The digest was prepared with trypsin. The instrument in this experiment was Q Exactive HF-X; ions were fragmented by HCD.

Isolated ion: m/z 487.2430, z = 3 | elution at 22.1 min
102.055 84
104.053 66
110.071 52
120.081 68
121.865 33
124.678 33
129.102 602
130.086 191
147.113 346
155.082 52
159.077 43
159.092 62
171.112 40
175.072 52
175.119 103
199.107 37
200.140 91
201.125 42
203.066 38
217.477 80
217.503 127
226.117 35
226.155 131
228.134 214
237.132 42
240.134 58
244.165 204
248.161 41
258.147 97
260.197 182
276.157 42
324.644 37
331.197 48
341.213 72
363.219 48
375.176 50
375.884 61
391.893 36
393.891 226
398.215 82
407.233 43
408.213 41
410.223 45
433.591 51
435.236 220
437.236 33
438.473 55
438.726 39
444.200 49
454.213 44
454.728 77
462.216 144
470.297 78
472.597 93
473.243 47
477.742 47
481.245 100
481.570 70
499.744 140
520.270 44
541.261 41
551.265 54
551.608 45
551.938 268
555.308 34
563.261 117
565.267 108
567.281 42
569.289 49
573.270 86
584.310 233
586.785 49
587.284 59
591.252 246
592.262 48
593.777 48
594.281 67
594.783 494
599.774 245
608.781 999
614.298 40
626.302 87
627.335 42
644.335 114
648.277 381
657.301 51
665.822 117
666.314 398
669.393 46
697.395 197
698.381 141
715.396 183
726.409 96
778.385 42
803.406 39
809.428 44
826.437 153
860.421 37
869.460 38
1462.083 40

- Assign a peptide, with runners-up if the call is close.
  RMSSEGPPRMSPK 0.99

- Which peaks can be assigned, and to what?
  608.781 (b11^2), 129.102 (y1-18), 648.277 (b6), 147.113 (y1), 591.252 (b5), 599.774 (b11-18^2), 435.236 (y8^2), 244.165 (y2), 697.395 (y6-18), 130.086 (y1-17), 715.396 (y6), 462.216 (b4), 499.744 (b9^2), 226.155 (y2-18), 563.261 (a5), 565.267 (b10^2), 481.245 (precursor-18^3), 102.055 (immonium E), 398.215 (y7-17^2), 481.570 (precursor-17^3), 104.053 (immonium M), 587.284 (y11^2 13C), 657.301 (b12^2), 375.176 (b3), 569.289 (internal PPRMS), 586.785 (y11^2), 444.200 (b4-18), 331.197 (y3), 869.460 (y8), 324.644 (b6^2)